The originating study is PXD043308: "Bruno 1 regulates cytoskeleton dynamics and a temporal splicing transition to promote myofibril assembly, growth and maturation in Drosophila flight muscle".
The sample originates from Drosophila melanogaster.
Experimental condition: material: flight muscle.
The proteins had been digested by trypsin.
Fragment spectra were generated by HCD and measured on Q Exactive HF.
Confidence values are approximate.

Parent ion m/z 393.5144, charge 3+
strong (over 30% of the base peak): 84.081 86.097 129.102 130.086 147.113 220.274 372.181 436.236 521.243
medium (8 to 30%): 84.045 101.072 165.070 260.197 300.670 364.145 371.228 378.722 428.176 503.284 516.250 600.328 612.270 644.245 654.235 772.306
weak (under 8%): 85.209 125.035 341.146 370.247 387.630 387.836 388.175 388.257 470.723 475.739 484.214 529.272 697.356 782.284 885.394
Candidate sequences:
  M[Oxidation]C[Carbamidomethyl]DRPDQLK	99%
Mods: oxidation on M1 and carbamidomethylation on C2; Chemical formula: C46H79N15O17S2; Theoretical neutral mass: 1177.5220 Da; Precursor mass error: -0.5 ppm; Matched intensity: 73%; Bonds covered: 8 of 8
Peak identities:
147.113 → y1+ +K
260.197 → y2+ +L
388.257 → y3+ +Q
503.284 → y4+ +D
600.328 → y5+ +P
300.670 → y5++
378.722 → y6++ +R
436.236 → y7++ +D
516.250 → y8++ +C[Carbamidomethyl]
129.102 → y1-H2O+
130.086 → y1-NH3+
370.247 → y3-H2O+
371.228 → y3-NH3+
387.630 → b6-NH3++
372.181 → precursor-CH4SO+++
387.836 → precursor-NH3+++
341.146 → internal PDQ
484.214 → internal DRPD
84.045 → imm(Q-NH3)
84.081 → imm(K-NH3)
86.097 → imm(L/I)
101.072 → imm(Q)